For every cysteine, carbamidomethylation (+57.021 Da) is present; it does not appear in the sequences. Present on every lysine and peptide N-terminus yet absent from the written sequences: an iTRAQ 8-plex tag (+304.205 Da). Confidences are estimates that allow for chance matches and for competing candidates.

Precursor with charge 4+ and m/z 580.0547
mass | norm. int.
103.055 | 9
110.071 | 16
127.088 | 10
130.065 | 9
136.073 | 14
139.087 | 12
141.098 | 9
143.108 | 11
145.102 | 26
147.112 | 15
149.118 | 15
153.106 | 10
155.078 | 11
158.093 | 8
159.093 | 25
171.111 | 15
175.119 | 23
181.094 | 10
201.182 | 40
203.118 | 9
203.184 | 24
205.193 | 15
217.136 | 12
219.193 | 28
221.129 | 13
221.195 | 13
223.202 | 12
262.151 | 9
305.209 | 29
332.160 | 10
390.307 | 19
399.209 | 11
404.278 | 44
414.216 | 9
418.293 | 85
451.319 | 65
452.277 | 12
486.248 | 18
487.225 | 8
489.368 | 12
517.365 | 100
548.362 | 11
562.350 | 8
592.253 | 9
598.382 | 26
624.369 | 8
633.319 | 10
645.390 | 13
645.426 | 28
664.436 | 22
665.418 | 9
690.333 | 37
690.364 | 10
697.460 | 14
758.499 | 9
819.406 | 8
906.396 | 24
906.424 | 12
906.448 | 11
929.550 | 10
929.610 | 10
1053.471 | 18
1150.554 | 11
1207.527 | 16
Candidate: LVFPTTFGPFSEGFSHSR, very high, 99%
Explained intensity: 37%
Backbone bonds with an ion: 12 of 17
Measured neutral mass: 2316.190 Da
Residues whose order the peaks leave open: P4-F7, G8-P9, S11-E12
Explained peaks: {"H immonium": 110.071, "y1-NH3": 158.093, "y1": 175.119, "y2": 262.151, "internal-PFS": 332.160, "a1": 390.307, "y3": 399.209, "b1": 418.293, "y4": 486.248, "a2": 489.368, "b2": 517.365, "y5": 633.319, "b3": 664.436, "y6": 690.333, "y8": 906.396, "y9": 1053.471, "y11": 1207.527}

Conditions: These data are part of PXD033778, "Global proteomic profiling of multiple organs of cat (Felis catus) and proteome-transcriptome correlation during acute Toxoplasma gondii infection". Organism: Felis catus. Conditions of this sample: time: 7 days post-infection. Digestion: trypsin. Note that the instrument was TripleTOF 5600.